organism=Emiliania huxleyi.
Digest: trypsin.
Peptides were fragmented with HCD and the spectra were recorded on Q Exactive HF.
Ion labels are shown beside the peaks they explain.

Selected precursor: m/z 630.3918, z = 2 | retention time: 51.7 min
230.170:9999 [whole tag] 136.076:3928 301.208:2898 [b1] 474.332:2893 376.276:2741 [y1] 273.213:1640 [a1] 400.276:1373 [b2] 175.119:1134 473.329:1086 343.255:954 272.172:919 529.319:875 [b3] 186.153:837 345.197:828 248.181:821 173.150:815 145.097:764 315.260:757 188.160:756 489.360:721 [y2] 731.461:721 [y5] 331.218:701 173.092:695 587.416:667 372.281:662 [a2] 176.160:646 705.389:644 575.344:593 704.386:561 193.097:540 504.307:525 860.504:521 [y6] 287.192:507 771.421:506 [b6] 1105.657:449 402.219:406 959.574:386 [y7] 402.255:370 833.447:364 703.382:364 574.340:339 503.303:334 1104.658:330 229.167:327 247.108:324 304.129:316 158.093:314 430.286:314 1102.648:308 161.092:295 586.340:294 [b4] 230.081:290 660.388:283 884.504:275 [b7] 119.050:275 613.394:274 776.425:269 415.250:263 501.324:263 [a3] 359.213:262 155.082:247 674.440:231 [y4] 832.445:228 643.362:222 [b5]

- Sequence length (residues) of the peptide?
  8 residues.

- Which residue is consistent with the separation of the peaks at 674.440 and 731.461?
  The gap is 57.021, which matches glycine (G), residue mass 57.021.

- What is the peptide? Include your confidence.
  {"[TMT6plex]-AVEGGQLK[TMT6plex]": "99%"}

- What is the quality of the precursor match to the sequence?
  The theoretical m/z is 630.3898, which gives an error of +3.1 ppm.